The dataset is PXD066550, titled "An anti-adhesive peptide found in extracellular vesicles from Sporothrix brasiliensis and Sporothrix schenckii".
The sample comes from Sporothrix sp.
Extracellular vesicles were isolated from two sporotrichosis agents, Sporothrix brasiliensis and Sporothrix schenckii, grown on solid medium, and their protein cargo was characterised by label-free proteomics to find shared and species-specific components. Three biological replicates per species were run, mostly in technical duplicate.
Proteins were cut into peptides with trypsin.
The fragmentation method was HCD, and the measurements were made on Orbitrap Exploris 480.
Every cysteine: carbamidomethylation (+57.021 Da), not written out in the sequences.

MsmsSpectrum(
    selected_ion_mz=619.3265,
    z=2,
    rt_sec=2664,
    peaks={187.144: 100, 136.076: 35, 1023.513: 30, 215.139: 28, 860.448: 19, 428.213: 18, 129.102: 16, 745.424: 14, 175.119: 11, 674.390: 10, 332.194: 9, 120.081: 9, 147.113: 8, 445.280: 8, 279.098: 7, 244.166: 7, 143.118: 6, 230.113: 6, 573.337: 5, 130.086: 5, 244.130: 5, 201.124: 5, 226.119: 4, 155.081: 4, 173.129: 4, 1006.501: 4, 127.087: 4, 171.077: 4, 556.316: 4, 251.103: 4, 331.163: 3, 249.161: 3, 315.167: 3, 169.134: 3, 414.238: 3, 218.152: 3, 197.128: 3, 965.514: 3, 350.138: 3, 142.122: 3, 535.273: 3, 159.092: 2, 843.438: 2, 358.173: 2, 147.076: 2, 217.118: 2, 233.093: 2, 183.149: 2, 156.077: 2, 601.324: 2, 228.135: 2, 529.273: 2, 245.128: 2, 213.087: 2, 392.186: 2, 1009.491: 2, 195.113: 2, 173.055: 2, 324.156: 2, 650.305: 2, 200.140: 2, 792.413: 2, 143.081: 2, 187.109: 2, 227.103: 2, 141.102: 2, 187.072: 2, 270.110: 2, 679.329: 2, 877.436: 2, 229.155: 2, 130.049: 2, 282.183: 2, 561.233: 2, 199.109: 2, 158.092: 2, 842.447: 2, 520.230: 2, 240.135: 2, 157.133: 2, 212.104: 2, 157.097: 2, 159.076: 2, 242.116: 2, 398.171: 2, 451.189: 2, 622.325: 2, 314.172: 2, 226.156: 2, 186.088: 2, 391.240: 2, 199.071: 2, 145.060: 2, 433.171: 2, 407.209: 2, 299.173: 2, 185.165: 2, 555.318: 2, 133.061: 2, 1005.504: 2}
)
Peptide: TLYDATQLNAK (prob. 99%)
Precursor mass error: +2.8 ppm
Observed mass: 1236.638 Da
Order not fixed by the main ion series: T1-L2
Matched peaks: 147.113 (y1) | 218.152 (y2) | 332.194 (y3) | 445.280 (y4) | 573.337 (y5) | 674.390 (y6) | 745.424 (y7) | 860.448 (y8) | 1023.513 (y9) | 215.139 (b2) | 129.102 (y1-H2O) | 130.086 (y1-NH3) | 200.140 (y2-H2O) | 201.124 (y2-NH3) | 315.167 (y3-NH3) | 556.316 (y5-NH3) | 842.447 (y8-H2O) | 1005.504 (y9-H2O) | 197.128 (b2-H2O) | 187.144 (a2) | 158.092 (internal NA-CO) | 159.076 (internal DA-CO) | 186.088 (internal NA) | 187.072 (internal DA) | 212.104 (internal TQ-H2O) | 228.135 (internal LN) | 230.113 (internal TQ) | 251.103 (internal YD-CO) | 279.098 (internal YD) | 299.173 (internal LNA) | 350.138 (internal YDA) | 392.186 (internal LYD) | 414.238 (internal ATQL) | 136.076 (immonium Y)